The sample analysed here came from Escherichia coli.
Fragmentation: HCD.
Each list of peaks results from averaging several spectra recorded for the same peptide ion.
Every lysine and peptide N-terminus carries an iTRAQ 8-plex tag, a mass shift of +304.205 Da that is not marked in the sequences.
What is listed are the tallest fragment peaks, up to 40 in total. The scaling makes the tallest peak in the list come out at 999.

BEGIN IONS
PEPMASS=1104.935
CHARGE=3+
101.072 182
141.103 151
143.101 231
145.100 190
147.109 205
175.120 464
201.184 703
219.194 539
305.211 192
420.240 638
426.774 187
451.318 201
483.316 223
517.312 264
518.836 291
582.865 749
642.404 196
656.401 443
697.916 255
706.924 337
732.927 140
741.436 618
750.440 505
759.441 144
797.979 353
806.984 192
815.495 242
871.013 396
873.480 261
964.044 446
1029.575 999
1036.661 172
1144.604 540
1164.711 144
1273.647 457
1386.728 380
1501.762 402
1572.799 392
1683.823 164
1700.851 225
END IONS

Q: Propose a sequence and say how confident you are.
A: DKLAQFTSLQADLEN(+0.98)GVNLEQTIR - 0.99

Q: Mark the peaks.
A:
- Imm-Q, 101.072
- y(1), 175.120
- tag ion, 305.211
- b(1), 420.240
- b(2)^2, 426.774
- b(3)^2, 483.316
- y(4), 517.312
- b(4)^2, 518.836
- b(5)^2, 582.865
- b(6)^2, 656.401
- b(7)-18^2, 697.916
- b(7)^2, 706.924
- y(6)-18, 741.436
- b(8)^2, 750.440
- y(6), 759.441
- b(9)-18^2, 797.979
- b(9)^2, 806.984
- b(10)^2, 871.013
- y(7), 873.480
- b(12)^2, 964.044
- y(9), 1029.575
- b(4), 1036.661
- y(10), 1144.604
- b(5), 1164.711
- y(11), 1273.647
- y(12), 1386.728
- y(13), 1501.762
- y(14), 1572.799
- y(15)-17, 1683.823
- y(15), 1700.851

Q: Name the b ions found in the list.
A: b1, b2, b3, b4, b5, b6, b7, b8, b9, b10 and b12.

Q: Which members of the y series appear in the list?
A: y1, y4, y6, y7, y9, y10, y11, y12, y13, y14 and y15.

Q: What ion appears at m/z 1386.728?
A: m/z 1386.728 is assigned as y(12), that is, the last 12 residues (LENGVNLEQTIR), charge 1+.